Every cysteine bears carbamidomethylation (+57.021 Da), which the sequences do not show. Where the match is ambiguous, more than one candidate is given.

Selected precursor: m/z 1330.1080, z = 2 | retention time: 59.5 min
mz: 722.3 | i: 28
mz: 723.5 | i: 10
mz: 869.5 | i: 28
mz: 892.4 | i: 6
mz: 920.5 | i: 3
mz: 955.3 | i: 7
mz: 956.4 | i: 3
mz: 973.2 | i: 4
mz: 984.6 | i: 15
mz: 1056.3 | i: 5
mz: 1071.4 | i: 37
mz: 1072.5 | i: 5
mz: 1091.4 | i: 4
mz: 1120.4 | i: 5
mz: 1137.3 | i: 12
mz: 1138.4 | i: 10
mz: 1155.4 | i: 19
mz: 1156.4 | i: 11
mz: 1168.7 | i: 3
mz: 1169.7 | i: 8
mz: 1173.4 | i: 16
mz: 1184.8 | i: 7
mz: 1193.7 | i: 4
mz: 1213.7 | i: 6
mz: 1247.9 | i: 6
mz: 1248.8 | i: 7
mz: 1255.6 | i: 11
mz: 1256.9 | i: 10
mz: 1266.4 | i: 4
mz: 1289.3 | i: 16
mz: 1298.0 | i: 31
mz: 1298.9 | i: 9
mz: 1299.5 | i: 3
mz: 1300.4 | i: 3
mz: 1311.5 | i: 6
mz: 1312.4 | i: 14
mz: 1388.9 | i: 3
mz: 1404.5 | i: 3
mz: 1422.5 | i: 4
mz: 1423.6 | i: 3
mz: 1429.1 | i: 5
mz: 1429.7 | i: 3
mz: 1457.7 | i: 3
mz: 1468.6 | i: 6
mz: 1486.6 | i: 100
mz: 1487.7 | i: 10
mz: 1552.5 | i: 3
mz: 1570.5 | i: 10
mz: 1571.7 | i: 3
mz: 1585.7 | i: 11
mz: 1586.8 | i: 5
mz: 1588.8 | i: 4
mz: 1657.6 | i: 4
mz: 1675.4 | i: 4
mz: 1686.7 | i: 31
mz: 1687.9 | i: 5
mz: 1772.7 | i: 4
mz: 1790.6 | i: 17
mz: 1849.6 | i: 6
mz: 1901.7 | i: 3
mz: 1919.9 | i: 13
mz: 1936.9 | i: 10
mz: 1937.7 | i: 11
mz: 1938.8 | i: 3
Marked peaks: 722.3 -> y6; 723.5 -> y6 iso1; 869.5 -> y7; 955.3 -> b8-H2O; 956.4 -> b8-H2O iso1; 973.2 -> b8; 984.6 -> y8; 1056.3 -> b9-H2O; 1071.4 -> y9; 1072.5 -> y9 iso1; 1155.4 -> b10-H2O; 1173.4 -> b10; 1255.6 -> y11; 1299.5 -> b12-H2O; 1300.4 -> b12-NH3; 1404.5 -> b13; 1429.7 -> y13; 1468.6 -> y14-H2O; 1486.6 -> y14; 1487.7 -> y14 iso1; 1570.5 -> b15-H2O; 1585.7 -> y15; 1586.8 -> y15 iso1; 1657.6 -> b16-H2O; 1686.7 -> y16; 1772.7 -> b17-H2O; 1790.6 -> b17; 1936.9 -> y18; 1937.7 -> b18; 1938.8 -> b18 iso1
Sequence: M(ox)SSWTNSYTVGSSALSDFPM(ox)AIFK [0.95]
Theoretical neutral mass: 2658.1982 Da | Precursor error: +1.2 ppm | Share of listed intensity explained: 64% | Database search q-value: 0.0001 | Precursor neutral mass: 2658.201 Da | Residues the ladder does not order: M1-N6, S7-Y8, A14-L15, P19-K24

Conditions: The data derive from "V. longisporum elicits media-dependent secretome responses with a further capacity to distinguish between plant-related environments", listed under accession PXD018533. Sample organism: Verticillium longisporum. The sample: strain: Vl43; material: culture supernatant (exoproteome); medium: simulated xylem medium; time: 4 days in test medium after 4 days pre-culture. The protease here was trypsin. Mass spectrometer LTQ Orbitrap Velos, fragmentation CID. The fragment scans are low resolution (about ±0.5 m/z).